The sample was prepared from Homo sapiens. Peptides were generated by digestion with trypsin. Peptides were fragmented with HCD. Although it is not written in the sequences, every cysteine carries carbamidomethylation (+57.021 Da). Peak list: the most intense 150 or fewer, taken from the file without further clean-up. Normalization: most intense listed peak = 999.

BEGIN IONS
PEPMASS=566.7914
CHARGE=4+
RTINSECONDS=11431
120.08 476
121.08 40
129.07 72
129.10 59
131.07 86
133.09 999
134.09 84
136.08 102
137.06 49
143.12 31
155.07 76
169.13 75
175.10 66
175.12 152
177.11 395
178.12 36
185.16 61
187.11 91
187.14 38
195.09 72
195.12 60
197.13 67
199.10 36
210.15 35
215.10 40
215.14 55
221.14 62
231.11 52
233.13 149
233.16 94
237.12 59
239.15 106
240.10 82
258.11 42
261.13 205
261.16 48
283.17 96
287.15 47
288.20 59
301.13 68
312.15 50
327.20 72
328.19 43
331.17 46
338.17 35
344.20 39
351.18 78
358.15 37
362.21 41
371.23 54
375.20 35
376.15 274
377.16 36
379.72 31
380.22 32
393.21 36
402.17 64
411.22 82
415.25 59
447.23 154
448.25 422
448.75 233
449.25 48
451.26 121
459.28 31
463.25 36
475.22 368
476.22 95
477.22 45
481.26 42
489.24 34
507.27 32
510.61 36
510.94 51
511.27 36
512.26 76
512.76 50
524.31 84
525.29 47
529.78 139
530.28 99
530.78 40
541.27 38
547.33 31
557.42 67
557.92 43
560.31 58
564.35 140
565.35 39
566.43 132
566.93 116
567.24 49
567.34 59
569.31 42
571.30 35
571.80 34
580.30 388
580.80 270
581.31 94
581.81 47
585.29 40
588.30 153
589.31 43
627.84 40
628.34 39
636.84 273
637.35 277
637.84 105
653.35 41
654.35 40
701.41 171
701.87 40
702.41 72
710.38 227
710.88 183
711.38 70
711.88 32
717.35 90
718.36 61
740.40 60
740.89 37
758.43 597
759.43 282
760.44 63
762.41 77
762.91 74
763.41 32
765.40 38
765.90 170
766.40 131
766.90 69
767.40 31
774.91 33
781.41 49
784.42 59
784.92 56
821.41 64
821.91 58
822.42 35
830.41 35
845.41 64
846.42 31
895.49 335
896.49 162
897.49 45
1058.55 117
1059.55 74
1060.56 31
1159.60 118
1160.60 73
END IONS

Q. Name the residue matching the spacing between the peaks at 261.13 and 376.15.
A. The gap is 115.02, which matches aspartate (D), residue mass 115.03.

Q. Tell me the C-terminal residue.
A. R, arginine.

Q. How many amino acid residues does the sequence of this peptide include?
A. 18 amino acid residues.

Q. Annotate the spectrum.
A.
mz,ion
758.43,y6
120.08,imm. F
448.25,y7^2
580.30,y9^2
475.22,b4
895.49,y7
759.43,y6 iso1
637.35,y10^2 iso1
376.15,b3
636.84,y10^2
580.80,y9^2 iso1
448.75,y7^2 iso1
710.38,y11^2
261.13,b2
710.88,y11^2 iso1
701.41,y5
765.90,y12-NH3^2
896.49,y7 iso1
447.23,a4
588.30,b5
175.12,y1
233.13,a2
564.35,y4
529.78,y8^2
766.40,y12-NH3^2 iso1
451.26,y3
1159.60,y9
1058.55,y8
637.84,y10^2 iso2
136.08,imm. Y
530.28,y8^2 iso1
476.22,b4 iso1
581.31,y9^2 iso2
233.16,int FL-CO
187.11,int DV-CO
717.35,b6
524.31,b5-CH4SO
411.22,b4-CH4SO
240.10,int EQ-H2O
1059.55,y8 iso1
1160.60,y9 iso1
702.41,y5 iso1
195.09,int HG
711.38,y11^2 iso2
766.90,y12-NH3^2 iso2
301.13,int YH
197.13,b2-CH4SO
402.17,int TYH
845.41,b7
760.44,y6 iso2
288.20,y2
560.31,a5
215.14,int LT
312.15,b3-CH4SO
781.41,b7-CH4SO
449.25,y7^2 iso2
261.16,int FL
581.81,y9^2 iso3
897.49,y7 iso2
589.31,b5 iso1
328.19,int LDV
258.11,int EQ
653.35,b6-CH4SO
362.21,int FLT
530.78,y8^2 iso2
701.87,y11-NH3^2
627.84,y10-H2O^2
215.10,int DV
121.08,imm. F iso1
565.35,y4 iso1
628.34,y10-H2O^2 iso1
344.20,int FLT-H2O
765.40,y12-H2O^2
187.14,int LT-CO
358.15,b3-H2O
377.16,b3 iso1
830.41,y13-NH3^2
571.30,y9-H2O^2
571.80,y9-H2O^2 iso1
711.88,y11^2 iso3
379.72,y6^2
846.42,b7 iso1
767.40,y12-NH3^2 iso3
1060.56,y8 iso2

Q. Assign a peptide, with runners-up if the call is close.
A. M(ox)LDVLEQFLTYHGHLYLR
Assignment confidence: 99%